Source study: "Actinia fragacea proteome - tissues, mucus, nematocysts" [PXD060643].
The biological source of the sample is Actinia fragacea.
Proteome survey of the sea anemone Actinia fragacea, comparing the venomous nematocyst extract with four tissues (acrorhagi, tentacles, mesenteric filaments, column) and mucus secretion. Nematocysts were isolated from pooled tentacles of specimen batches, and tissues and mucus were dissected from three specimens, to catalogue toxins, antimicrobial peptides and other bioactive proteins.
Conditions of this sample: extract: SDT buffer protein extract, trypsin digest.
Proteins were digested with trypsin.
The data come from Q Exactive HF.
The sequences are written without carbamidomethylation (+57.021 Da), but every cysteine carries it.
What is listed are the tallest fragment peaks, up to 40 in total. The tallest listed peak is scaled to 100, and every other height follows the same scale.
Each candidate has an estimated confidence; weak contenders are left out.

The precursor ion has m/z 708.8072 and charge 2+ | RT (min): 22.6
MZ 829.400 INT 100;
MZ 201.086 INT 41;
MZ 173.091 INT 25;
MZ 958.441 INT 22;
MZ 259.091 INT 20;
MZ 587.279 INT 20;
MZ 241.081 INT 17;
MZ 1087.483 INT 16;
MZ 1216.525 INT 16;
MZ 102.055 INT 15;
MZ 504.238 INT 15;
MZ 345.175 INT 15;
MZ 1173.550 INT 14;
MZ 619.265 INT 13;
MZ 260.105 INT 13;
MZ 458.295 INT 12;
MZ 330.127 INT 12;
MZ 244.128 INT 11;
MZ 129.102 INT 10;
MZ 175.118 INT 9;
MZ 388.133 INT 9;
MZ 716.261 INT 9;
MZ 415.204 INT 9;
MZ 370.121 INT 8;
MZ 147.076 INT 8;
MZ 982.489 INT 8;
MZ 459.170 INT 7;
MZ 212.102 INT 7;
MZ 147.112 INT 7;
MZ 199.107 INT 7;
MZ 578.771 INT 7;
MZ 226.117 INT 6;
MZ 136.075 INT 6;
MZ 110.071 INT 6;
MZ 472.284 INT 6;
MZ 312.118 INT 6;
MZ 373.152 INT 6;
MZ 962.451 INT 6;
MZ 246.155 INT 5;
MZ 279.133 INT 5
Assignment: AEEEEPLDEEAR
Probability: 99%
Competing matches: none found
Formula: C57H89N15O27
Theoretical neutral mass: 1415.6052 Da
Precursor mass error: -3.8 ppm
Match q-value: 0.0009
Order not shown by the fragments: A1-E2, P6-L7
Peak assignments:
y1 175.118
y2 246.155
y4 504.238
y5 619.265
y7 829.400
y7²⁺ 415.204
y8 958.441
y9 1087.483
y10 1216.525
b2 201.086
b3 330.127
b4 459.170
b3-H2O 312.118
a2 173.091
int. EE-H2O 241.081
int. EE 259.091
int. EEE-H2O 370.121
int. EEE 388.133
immonium E 102.055